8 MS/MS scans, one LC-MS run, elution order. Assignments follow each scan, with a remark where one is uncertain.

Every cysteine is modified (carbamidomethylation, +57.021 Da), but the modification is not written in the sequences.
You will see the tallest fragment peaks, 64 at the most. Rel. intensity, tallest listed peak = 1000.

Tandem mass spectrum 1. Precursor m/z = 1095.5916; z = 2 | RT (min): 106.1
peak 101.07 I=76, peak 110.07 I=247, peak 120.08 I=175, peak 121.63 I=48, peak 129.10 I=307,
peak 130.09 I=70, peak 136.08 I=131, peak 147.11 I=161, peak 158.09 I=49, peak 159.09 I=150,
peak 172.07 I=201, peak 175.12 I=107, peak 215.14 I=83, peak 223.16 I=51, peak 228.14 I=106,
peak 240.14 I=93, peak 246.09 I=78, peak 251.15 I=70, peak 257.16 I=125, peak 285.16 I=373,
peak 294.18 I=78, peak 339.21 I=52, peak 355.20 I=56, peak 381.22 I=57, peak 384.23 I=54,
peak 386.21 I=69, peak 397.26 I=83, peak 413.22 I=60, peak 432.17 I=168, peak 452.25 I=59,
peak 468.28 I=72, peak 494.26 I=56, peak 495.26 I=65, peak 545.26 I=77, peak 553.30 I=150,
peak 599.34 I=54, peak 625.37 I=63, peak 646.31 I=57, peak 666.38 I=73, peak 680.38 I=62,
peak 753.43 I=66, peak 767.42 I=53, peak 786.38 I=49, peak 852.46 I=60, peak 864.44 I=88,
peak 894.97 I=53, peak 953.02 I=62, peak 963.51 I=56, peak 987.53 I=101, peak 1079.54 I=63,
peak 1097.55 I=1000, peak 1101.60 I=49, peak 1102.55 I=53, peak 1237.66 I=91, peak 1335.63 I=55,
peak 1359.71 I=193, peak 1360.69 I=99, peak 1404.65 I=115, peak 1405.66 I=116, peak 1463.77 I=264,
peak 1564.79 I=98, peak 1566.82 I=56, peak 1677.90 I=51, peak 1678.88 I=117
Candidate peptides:
* GNIVQLTPEHISFLNEHLK as its M+1 isotope | 99%
Monoisotopic mass: 2188.1641 Da
From protein: phosphoadenylyl-sulfate reductase (thioredoxin) (MET16, Q5A0Z0)
Taxon: Candida albicans
Neutral mass: 2189.169 Da (M+1 peak)
Interpreted peaks:
- 101.07: Imm-Q
- 110.07: Imm-H
- 120.08: Imm-F
- 129.10: y1-18
- 130.09: y1-17
- 147.11: y1
- 172.07: b2
- 257.16: a3
- 285.16: b3
- 384.23: b4
- 397.26: y3
- 495.26: b5-17
- 625.37: b6
- 753.43: y6
- 894.97: y15-17(2+)
- 953.02: y16(2+)
- 987.53: y8
- 1463.77: y12
- 1677.90: y14

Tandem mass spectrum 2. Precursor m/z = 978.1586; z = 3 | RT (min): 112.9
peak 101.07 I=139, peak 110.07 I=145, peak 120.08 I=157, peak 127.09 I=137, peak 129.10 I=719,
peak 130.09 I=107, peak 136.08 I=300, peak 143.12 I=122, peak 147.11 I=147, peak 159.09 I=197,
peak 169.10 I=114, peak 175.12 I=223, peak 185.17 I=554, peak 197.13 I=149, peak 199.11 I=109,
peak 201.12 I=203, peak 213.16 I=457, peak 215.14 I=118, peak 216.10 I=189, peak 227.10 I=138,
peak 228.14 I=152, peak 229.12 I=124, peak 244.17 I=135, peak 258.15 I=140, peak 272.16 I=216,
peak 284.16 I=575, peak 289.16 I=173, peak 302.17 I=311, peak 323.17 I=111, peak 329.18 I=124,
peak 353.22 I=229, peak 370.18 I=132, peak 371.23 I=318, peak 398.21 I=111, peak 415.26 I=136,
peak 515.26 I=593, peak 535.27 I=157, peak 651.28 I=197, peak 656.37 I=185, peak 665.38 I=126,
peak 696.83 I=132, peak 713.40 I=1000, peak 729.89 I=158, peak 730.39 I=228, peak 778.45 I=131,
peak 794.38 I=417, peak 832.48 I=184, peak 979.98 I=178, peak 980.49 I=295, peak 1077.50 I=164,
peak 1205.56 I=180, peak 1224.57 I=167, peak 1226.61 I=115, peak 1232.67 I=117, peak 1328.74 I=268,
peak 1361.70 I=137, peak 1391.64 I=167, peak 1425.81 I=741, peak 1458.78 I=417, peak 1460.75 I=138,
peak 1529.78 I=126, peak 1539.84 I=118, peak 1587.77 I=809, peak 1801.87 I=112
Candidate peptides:
* VITGIGN(+0.98)GMNTATIPVWQSEMSKPENR as its M+1 isotope | 80%
* VITGIGNGMN(+0.98)TATIPVWQSEMSKPENR as its M+1 isotope | 5%
From protein: Glucose-inactivated glycerol proton symporter (HGT10, Q5A8J5)
Taxon: Candida albicans
Neutral mass: 2931.454 Da (M+1 peak)
Interpreted peaks, assuming the first:
- 101.07: Imm-Q
- 159.09: Imm-W
- 175.12: y1
- 185.17: a2
- 213.16: b2
- 228.14: internal GIG
- 272.16: internal ITG
- 289.16: y2
- 329.18: internal TGIG
- 353.22: b4-18
- 371.23: b4
- 515.26: y4
- 656.37: b7
- 730.39: y6
- 794.38: y13(2+)
- 1077.50: y9
- 1205.56: y10
- 1224.57: y22(2+)
- 1391.64: y11
- 1587.77: y13
- 1801.87: y15

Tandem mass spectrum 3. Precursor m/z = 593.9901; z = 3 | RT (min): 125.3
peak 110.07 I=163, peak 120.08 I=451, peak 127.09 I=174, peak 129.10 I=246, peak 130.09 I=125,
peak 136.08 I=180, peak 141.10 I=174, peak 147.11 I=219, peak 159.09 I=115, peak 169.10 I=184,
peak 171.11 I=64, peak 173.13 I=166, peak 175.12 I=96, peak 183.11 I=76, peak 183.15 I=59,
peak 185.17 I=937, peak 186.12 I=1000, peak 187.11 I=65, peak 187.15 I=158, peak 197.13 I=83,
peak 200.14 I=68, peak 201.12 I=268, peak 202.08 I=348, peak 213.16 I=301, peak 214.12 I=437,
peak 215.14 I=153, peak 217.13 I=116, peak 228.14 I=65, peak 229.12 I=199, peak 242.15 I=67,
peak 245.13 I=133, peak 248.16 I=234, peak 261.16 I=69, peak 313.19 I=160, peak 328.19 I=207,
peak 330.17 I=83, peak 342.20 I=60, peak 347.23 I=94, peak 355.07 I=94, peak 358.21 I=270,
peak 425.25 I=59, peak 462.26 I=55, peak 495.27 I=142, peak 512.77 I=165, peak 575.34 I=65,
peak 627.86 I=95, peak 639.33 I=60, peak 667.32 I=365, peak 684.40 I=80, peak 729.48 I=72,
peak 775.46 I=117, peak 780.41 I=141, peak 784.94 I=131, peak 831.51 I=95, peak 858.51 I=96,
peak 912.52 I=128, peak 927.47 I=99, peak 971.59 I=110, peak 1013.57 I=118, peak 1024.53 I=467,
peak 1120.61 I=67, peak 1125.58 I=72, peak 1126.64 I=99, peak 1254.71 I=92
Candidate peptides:
* NVVLDLTPFLGDHPGGK as its M+1 isotope | 99%
Monoisotopic mass: 1777.9363 Da
From protein: Fumarate reductase (OSM2, Q5AKX2)
Taxon: Candida albicans
Neutral mass: 1778.948 Da (M+1 peak)
Interpreted peaks:
- 110.07: Imm-H
- 120.08: Imm-F
- 129.10: y1-18
- 130.09: y1-17
- 147.11: y1
- 186.12: a2
- 187.11: y2-17
- 214.12: b2
- 261.16: y3
- 313.19: b3
- 328.19: internal VLD
- 330.17: internal DLT
- 342.20: internal LDL
- 358.21: y4
- 495.27: y5
- 512.77: y10(2+)
- 667.32: y7
- 780.41: y8
- 927.47: y9
- 1024.53: y10
- 1125.58: y11

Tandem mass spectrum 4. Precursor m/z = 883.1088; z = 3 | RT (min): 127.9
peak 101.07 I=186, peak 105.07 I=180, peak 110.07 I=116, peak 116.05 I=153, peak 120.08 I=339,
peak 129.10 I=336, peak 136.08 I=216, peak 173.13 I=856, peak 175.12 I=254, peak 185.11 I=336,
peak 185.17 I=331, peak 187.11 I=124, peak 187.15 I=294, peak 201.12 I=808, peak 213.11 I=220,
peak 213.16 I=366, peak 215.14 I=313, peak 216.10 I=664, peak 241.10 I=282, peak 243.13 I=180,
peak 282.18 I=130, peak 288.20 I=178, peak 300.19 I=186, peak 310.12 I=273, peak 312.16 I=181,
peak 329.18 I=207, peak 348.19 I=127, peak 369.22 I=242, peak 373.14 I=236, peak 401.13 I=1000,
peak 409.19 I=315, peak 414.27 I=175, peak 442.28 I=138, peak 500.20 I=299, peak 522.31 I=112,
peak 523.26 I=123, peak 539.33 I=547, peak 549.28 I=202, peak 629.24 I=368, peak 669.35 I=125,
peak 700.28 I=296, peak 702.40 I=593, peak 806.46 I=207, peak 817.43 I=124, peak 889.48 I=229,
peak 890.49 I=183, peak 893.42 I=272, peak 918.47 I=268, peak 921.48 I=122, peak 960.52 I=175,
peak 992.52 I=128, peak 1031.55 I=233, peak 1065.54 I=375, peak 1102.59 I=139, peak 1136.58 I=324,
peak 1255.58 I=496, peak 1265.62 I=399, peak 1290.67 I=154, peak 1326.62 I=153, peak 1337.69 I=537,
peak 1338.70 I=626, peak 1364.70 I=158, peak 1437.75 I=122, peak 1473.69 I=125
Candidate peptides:
* TVVSIFVNPSQFAPHEDLDNYPR as its M+2 isotope | 80%
* TVVSIFVN(+0.98)PSQFAPHEDLDNYPR as its M+1 isotope | 10%
The 1 Da shift has two readings: isotope or deamidation.
From protein: Pantoate--beta-alanine ligase (PAN6, A0A1D8PS97)
Taxon: Candida albicans
Neutral mass: 2646.305 Da (M+2 peak)
Interpreted peaks, assuming the first:
- 101.07: Imm-Q
- 110.07: Imm-H
- 120.08: Imm-F
- 136.08: Imm-Y
- 173.13: a2
- 175.12: y1
- 201.12: b2
- 282.18: b3-18
- 300.19: b3
- 348.19: internal SIF
- 369.22: b4-18
- 549.28: y4
- 893.42: y15(2+)
- 1255.58: y10
- 1326.62: y11
- 1473.69: y12

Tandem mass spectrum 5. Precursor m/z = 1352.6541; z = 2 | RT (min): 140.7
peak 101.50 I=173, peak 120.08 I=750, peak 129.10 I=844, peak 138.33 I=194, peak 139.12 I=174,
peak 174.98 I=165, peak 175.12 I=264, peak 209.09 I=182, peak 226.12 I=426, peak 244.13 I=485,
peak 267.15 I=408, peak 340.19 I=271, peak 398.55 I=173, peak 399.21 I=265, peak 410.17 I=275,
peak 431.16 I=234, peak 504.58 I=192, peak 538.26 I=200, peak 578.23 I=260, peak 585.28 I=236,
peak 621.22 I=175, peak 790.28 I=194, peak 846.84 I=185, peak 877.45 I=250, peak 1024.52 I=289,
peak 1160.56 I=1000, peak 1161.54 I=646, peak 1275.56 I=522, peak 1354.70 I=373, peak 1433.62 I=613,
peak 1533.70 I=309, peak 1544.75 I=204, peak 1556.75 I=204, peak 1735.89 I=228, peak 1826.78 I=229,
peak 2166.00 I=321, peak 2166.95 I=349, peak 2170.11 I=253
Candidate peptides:
* FFDKPLEFFVSAN(+0.98)GNSGFLGEHSR as its M+1 isotope | 90%
Monoisotopic mass: 2702.2765 Da
From protein: Carnitine O-acetyltransferase, mitochondrial (CAT2, Q5AMQ5)
Taxon: Candida albicans
Neutral mass: 2703.294 Da (M+1 peak)
Interpreted peaks:
- 120.08: Imm-F
- 175.12: y1
- 244.13: internal DK
- 267.15: a2
- 340.19: internal PLE
- 399.21: y3
- 410.17: b3
- 538.26: b4
- 585.28: y5
- 877.45: b7
- 1024.52: b8
- 1160.56: y11
- 1275.56: y12
- 1433.62: y14
- 2166.00: y20

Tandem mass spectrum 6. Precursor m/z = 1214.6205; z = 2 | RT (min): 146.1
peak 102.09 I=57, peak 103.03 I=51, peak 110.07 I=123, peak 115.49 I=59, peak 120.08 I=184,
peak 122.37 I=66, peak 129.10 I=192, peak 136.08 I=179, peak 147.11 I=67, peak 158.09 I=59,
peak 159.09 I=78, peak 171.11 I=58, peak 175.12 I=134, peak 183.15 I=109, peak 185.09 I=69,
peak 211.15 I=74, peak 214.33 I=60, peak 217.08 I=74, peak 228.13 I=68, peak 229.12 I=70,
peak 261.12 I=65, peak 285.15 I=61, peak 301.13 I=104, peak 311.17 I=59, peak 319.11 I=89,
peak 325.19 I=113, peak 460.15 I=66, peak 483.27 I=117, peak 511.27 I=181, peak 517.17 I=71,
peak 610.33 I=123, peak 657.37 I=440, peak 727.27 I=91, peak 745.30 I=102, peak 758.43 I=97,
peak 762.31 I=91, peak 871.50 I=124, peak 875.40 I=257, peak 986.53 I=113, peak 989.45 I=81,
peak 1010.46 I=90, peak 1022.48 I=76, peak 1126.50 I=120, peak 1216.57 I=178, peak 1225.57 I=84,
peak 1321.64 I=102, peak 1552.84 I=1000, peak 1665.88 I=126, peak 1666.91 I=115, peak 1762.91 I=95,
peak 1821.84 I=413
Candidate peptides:
* SETCGLNIPELNLDLTPGTLGGR as its M+1 isotope | 90%
Monoisotopic mass: 2426.2111 Da
From protein: Zinc finger-containing protein (ZPR1, Q5A934)
Taxon: Candida albicans
Neutral mass: 2427.226 Da (M+1 peak)
Interpreted peaks:
- 158.09: y1-17
- 171.11: internal GL
- 175.12: y1
- 183.15: internal IP-28
- 211.15: internal IP
- 217.08: b2
- 228.13: internal LN
- 229.12: internal LD
- 319.11: internal TCG
- 325.19: internal NIP
- 460.15: b4-18
- 517.17: b5-18
- 657.37: y7
- 745.30: b7-17
- 758.43: y8
- 762.31: b7
- 871.50: y9
- 875.40: b8
- 986.53: y10
- 1552.84: y15
- 1762.91: y17-17

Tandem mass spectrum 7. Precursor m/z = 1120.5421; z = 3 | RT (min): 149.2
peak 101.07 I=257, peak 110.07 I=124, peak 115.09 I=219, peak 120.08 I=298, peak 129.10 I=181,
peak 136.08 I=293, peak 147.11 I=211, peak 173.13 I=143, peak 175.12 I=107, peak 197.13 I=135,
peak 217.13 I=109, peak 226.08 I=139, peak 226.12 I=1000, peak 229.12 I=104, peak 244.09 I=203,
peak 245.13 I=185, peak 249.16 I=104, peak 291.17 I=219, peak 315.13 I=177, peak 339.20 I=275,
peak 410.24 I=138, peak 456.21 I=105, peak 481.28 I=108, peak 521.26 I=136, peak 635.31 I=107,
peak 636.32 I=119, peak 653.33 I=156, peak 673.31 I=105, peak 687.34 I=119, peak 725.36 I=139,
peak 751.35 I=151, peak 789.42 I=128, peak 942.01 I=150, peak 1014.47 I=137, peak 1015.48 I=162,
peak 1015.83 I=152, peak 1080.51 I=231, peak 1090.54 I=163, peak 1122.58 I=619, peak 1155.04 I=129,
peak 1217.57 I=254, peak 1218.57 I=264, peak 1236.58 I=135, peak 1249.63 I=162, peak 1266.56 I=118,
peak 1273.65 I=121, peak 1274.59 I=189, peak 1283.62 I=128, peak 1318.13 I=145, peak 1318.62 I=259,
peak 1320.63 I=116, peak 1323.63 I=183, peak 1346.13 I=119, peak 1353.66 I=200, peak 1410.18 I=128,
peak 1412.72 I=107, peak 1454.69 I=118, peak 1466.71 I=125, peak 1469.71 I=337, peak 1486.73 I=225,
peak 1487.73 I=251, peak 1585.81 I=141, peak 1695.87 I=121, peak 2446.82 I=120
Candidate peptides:
* ENAPQIAAQQESAYNSAVGLVHSIEETTESGK as its M+1 isotope | 80%
* ENAPQIAAQQESAYN(+0.98)SAVGLVHSIEETTESGK | 10%
The 1 Da shift has two readings: isotope or deamidation.
From protein: MICOS complex subunit (CAALFM_C105490CA, Q5A2C6)
Taxon: Candida albicans
Neutral mass: 3358.604 Da (M+1 peak)
Interpreted peaks, assuming the first:
- 101.07: Imm-Q
- 110.07: Imm-H
- 129.10: y1-18
- 136.08: Imm-Y
- 147.11: y1
- 226.08: b2-18
- 244.09: b2
- 291.17: y3
- 315.13: b3
- 339.20: internal PQI
- 410.24: internal APQI
- 521.26: y5
- 635.31: b6-18
- 653.33: b6
- 751.35: y7
- 1080.51: y10
- 1217.57: y11
- 1218.57: y23(2+)
- 1318.13: y25(2+)
- 1318.62: y25(2+) isotope
- 1320.63: b13-18
- 1353.66: y26(2+)
- 1410.18: y27(2+)
- 1412.72: y13-17
- 1469.71: y14-17
- 1486.73: y14
- 1487.73: y14 isotope
- 1585.81: y15

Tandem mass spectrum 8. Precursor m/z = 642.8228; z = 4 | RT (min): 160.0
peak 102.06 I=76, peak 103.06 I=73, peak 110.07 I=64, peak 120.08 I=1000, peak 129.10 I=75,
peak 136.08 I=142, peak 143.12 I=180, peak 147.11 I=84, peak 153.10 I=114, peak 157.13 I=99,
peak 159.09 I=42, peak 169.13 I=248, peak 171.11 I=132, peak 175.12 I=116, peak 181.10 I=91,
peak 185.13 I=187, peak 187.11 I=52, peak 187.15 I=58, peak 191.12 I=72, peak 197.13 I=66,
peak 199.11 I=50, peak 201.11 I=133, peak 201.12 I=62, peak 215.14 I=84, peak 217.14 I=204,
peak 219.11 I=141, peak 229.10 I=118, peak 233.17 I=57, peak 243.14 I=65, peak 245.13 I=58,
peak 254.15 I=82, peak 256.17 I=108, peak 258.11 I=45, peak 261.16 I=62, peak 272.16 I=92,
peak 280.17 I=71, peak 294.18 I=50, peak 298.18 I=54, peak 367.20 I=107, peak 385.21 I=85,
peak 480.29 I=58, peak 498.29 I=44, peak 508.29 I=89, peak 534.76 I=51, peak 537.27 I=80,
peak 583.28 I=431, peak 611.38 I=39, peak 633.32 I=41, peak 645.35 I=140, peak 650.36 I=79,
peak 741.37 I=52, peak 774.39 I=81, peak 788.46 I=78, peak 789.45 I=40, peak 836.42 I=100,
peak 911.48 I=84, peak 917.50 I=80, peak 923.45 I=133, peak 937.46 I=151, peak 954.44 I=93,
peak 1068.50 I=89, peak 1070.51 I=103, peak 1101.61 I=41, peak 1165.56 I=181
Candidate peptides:
* GLTLEELDDVFAVPMYEHAVYR as its M+1 isotope | 90%
Monoisotopic mass: 2566.2414 Da
From protein: Hgt19p (HGT19, Q5A7L9)
Taxon: Candida albicans
Neutral mass: 2567.262 Da (M+1 peak)
Interpreted peaks:
- 102.06: Imm-E
- 110.07: Imm-H
- 120.08: Imm-F
- 136.08: Imm-Y
- 143.12: a2
- 153.10: b2-18
- 169.13: internal VP-28
- 171.11: b2
- 175.12: y1
- 187.15: internal LT-28
- 191.12: internal FA-28
- 197.13: internal VP
- 201.11: internal PM-28
- 215.14: internal LT
- 219.11: internal FA
- 229.10: internal PM
- 243.14: internal LE
- 254.15: b3-18
- 272.16: b3
- 508.29: y4
- 534.76: y8(2+)
- 583.28: y9(2+)
- 645.35: y5
- 774.39: y6
- 937.46: y7
- 1068.50: y8
- 1165.56: y9

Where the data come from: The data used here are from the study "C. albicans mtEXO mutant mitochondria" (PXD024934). The sample was obtained from Candida albicans. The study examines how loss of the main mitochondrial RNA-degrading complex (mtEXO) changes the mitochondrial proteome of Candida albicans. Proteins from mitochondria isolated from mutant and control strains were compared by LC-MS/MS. Sample conditions: material: isolated mitochondria; extract: FASP trypsin digest. The digest was prepared with trypsin. Recorded with HCD fragmentation (instrument: LTQ Orbitrap Elite).